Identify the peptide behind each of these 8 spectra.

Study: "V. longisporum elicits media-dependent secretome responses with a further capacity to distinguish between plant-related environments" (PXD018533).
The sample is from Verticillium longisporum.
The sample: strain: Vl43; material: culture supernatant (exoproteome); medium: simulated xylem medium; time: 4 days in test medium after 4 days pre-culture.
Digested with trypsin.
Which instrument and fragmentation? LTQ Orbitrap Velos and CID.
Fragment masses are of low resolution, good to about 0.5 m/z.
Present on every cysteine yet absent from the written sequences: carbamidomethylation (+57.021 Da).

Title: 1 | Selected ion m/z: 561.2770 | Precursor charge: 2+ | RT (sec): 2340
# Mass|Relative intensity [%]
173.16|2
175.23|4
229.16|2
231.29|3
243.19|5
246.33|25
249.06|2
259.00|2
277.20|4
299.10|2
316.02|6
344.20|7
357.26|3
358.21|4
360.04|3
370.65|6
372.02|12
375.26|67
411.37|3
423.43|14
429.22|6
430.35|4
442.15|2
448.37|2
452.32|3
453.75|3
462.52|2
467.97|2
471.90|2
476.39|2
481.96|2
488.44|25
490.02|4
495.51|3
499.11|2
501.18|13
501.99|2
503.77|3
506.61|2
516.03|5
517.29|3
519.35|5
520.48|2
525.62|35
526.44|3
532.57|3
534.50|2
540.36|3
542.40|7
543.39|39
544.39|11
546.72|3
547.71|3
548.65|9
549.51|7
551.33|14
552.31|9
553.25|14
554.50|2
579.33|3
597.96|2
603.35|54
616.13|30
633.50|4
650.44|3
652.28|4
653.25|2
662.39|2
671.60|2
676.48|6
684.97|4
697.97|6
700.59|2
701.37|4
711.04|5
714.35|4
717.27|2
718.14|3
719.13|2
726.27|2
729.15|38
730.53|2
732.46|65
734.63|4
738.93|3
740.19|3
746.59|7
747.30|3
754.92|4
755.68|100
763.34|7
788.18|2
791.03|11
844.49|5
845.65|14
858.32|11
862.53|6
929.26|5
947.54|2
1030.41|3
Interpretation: EFIEDIEAR, probability 99%
Molecular formula: C49H76N12O18
Theoretical neutral mass: 1120.5401 Da
Precursor error: -0.5 ppm
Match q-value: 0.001
Source protein: FAD-binding PCMH-type domain-containing protein (BN1708_008253, A0A0G4N237)
Residues: 446-454
Observed mass: 1120.539 Da
Annotation:
y1	175.23
y2	246.33
b2	277.20
y3-18	357.26
y3	375.26
y7^2	423.43
y4	488.44
b4-18	501.18
b4-18 iso1	501.99
b4	519.35
b4 iso1	520.48
prec-17^2	553.25
y5	603.35
y6	732.46
y7	845.65
b7-18	858.32
b8	947.54

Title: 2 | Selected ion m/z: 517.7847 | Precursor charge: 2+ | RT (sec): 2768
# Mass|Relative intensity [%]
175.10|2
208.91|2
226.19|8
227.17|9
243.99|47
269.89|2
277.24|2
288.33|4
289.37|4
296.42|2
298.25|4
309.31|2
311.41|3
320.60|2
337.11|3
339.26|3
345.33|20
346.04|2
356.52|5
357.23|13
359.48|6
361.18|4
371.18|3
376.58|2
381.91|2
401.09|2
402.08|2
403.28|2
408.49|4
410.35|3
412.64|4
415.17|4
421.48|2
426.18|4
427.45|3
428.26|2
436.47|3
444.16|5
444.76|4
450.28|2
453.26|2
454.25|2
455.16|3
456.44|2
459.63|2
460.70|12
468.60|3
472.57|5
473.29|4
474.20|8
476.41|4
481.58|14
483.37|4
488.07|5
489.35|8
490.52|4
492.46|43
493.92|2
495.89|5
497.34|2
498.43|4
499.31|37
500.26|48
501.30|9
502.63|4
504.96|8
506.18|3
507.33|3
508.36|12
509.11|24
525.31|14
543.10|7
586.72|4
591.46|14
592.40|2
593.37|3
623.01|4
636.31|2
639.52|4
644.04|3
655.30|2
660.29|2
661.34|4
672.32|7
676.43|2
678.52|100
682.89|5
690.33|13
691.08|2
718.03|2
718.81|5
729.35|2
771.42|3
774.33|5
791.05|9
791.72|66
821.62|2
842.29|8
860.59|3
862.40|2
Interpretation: DQISVFGLR, probability 99%
Molecular formula: C46H75N13O14
Theoretical neutral mass: 1033.5556 Da
Precursor error: -0.8 ppm
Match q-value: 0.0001
Observed mass: 1033.555 Da
Annotation:
y1	175.10
b2-18	226.19
b2-17	227.17
b2	243.99
y2	288.33
b3-18	339.26
y3	345.33
b3	357.23
y8^2	460.70
y4	492.46
prec-18^2	509.11
b5-18	525.31
y5	591.46
y5 iso1	592.40
y6	678.52
b6	690.33
y7	791.72
b8	860.59

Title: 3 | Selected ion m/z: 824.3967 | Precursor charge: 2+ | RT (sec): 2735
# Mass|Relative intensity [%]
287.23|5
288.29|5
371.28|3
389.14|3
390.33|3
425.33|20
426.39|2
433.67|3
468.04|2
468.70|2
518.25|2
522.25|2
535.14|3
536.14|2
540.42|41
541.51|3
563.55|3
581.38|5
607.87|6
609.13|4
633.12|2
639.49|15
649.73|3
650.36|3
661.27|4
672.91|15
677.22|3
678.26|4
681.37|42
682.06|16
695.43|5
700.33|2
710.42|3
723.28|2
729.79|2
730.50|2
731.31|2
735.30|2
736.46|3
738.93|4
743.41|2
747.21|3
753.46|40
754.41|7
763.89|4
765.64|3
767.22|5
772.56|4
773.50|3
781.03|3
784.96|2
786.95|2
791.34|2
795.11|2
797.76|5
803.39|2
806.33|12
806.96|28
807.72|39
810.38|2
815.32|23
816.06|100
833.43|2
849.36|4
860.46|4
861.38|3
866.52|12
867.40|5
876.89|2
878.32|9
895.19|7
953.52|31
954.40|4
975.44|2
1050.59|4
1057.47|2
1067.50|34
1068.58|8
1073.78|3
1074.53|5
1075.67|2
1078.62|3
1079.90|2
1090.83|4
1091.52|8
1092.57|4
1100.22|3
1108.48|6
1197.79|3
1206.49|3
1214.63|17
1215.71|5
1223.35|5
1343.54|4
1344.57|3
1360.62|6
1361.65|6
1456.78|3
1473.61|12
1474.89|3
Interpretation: NGDFFNSLNVDHIR, probability 99%
Molecular formula: C72H106N22O23
Theoretical neutral mass: 1646.7801 Da
Precursor error: -0.8 ppm
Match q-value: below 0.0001
Observed mass: 1646.779 Da
Annotation:
b3	287.23
y2	288.29
y3	425.33
y3 iso1	426.39
y4-18	522.25
y4	540.42
y4 iso1	541.51
b5	581.38
y5	639.49
b6-18	677.22
b6-17	678.26
y11^2	681.37
b6	695.43
y6-18	735.30
y6-17	736.46
y6	753.46
prec-18^2	815.32
y7	866.52
b8-17	878.32
y8	953.52
y8 iso1	954.40
y9-17	1050.59
y9	1067.50
y9 iso1	1068.58
b10-17	1091.52
b10-17 iso1	1092.57
b10	1108.48
b11-17	1206.49
y10	1214.63
y10 iso1	1215.71
b12	1360.62
b13-17	1456.78
b13	1473.61

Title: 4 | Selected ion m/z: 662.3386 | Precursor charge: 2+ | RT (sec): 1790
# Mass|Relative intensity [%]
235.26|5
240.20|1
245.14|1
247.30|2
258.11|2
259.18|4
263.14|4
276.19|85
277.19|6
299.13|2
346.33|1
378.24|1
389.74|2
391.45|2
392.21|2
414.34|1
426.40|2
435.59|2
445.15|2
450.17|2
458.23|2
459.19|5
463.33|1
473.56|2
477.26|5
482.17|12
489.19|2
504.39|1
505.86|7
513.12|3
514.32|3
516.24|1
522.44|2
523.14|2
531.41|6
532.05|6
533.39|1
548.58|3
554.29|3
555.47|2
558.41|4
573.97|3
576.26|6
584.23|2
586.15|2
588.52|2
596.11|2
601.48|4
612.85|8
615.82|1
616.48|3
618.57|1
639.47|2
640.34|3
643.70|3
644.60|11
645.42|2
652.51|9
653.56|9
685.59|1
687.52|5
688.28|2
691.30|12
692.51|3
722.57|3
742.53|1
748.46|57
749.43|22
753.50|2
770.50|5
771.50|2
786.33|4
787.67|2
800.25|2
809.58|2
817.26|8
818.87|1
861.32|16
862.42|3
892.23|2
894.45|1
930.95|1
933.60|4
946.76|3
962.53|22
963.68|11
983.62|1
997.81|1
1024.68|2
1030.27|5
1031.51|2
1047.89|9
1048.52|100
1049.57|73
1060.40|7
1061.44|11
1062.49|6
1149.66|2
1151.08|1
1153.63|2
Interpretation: VYVTLGHYDTR, probability 99%
Molecular formula: C60H90N16O18
Theoretical neutral mass: 1322.6619 Da
Precursor error: +0.6 ppm
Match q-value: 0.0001
Observed mass: 1322.663 Da
Annotation:
a2	235.26
y2-18	258.11
y2-17	259.18
b2	263.14
y2	276.19
b4-18	445.15
y8^2	482.17
y4	554.29
y4 iso1	555.47
b5-18	558.41
b5	576.26
y10^2	612.85
prec-18^2	653.56
y5	691.30
y6	748.46
y6 iso1	749.43
b7	770.50
b7 iso1	771.50
y7	861.32
y7 iso1	862.42
b8	933.60
y8	962.53
y8 iso1	963.68
b9	1048.52
b9 iso1	1049.57
y9	1061.44
y9 iso1	1062.49

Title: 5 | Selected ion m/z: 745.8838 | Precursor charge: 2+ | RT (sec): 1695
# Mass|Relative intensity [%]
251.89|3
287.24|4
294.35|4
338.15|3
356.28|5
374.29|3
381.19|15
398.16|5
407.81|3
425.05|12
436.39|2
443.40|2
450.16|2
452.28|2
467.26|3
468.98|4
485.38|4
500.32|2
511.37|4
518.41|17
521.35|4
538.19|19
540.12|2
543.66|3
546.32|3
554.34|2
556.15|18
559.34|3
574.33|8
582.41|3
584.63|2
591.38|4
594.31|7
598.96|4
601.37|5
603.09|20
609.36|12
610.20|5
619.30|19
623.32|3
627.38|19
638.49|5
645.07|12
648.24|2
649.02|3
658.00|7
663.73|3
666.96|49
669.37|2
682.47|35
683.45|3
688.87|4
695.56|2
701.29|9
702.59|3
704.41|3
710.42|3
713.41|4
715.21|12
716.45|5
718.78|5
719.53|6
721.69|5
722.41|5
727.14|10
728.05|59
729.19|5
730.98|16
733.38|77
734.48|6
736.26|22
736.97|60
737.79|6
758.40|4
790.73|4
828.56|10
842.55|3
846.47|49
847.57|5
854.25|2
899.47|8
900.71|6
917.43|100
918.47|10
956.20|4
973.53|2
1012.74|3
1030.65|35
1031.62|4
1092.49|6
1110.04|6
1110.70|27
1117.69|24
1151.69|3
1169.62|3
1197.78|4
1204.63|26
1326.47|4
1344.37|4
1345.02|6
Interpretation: SAGASSLAINTHSFK, probability 99%
Molecular formula: C64H103N19O22
Theoretical neutral mass: 1489.7525 Da
Precursor error: +0.4 ppm
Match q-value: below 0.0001
Observed mass: 1489.753 Da
Annotation:
b4	287.24
y2	294.35
b5-18	356.28
b5	374.29
y3	381.19
y4-18	500.32
y4	518.41
b7-18 or b12^2	556.15
b7	574.33
y5-18	601.37
y11^2	603.09
y5	619.30
b8-18	627.38
y13^2	666.96
y6	733.38
y6 iso1	734.48
prec-18^2	736.97
b9	758.40
y7-18	828.56
y7	846.47
y7 iso1	847.57
y8-18	899.47
y8	917.43
y8 iso1	918.47
b11	973.53
y9	1030.65
y9 iso1	1031.62
b12-18	1092.49
b12	1110.70
y10	1117.69
b13	1197.78
y11	1204.63

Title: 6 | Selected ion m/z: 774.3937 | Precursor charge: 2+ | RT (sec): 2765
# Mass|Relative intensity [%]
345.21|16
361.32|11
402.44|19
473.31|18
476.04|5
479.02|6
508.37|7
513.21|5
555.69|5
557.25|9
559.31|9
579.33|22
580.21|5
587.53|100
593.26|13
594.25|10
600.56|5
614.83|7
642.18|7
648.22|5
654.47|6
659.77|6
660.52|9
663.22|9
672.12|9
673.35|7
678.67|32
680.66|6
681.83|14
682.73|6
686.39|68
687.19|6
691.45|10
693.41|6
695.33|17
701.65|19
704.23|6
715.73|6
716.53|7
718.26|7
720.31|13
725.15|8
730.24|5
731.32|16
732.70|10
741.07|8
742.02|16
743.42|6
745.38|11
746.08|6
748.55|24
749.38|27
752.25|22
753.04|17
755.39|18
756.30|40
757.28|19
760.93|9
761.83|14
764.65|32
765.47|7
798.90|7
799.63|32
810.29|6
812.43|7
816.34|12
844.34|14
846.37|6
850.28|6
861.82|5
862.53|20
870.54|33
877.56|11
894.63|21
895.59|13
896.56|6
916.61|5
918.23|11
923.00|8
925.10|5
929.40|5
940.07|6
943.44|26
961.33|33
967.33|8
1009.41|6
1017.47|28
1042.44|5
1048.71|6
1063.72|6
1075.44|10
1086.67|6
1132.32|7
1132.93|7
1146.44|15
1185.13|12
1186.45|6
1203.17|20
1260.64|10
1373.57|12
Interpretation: ASEGADFALVNAGGIR, probability 99%
Molecular formula: C66H106N20O23
Theoretical neutral mass: 1546.7740 Da
Precursor error: -0.7 ppm
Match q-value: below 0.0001
Observed mass: 1546.773 Da
Annotation:
y3 or b4	345.21
y4	402.44
y5	473.31
b6-18	513.21
y6	587.53
y7	686.39
y14^2	695.33
b8-18	731.32
b8	749.38
y8	799.63
b9-18	844.34
b9	862.53
y9	870.54
b10-18	943.44
b10	961.33
y10	1017.47
b11	1075.44
b12	1146.44
b14 or y13	1260.64
b15	1373.57

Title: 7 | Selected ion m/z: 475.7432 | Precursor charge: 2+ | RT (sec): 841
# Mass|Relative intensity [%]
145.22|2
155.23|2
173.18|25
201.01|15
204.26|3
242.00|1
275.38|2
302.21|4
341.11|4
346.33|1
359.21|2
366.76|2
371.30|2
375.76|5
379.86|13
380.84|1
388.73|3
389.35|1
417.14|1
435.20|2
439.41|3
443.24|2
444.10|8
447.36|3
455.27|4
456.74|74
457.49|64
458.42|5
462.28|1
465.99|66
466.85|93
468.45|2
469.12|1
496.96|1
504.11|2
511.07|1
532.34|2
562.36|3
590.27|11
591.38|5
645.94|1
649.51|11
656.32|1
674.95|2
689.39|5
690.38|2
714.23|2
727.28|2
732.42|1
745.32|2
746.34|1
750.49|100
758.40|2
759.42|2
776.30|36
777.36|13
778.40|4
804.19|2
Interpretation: SITSDGTAAK, probability 99%
Molecular formula: C38H67N11O17
Theoretical neutral mass: 949.4716 Da
Precursor error: +0.2 ppm
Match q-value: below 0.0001
Observed mass: 949.472 Da
Annotation:
a2	173.18
b2	201.01
b3	302.21
y8^2	375.76
y5	447.36
prec-18^2	466.85
b5	504.11
y6	562.36
y7	649.51
y8	750.49

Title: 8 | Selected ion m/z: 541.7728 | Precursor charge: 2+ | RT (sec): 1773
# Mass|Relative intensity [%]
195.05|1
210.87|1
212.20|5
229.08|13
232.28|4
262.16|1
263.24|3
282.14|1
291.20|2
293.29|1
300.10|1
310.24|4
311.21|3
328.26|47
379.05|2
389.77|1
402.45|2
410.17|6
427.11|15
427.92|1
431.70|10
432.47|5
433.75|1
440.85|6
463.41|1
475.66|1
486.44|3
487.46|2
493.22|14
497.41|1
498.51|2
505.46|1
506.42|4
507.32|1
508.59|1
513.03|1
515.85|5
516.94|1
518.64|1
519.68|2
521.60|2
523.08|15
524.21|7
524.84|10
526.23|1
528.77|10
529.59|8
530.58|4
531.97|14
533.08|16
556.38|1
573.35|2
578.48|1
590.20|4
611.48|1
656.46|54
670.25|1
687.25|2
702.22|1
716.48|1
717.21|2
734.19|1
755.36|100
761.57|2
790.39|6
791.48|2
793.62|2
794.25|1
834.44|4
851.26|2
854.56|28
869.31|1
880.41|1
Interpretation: NNVVYNFGR, probability 99%
Molecular formula: C48H71N15O14
Theoretical neutral mass: 1081.5305 Da
Precursor error: +0.5 ppm
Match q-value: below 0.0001
Observed mass: 1081.531 Da
Annotation:
b2-17	212.20
b2	229.08
y2	232.28
b3-18	310.24
b3	328.26
b4-17	410.17
b4	427.11
b4 iso1	427.92
y4	493.22
prec-18^2	533.08
b5	590.20
y5	656.46
y6	755.36
b7-17	834.44
b7	851.26
y7	854.56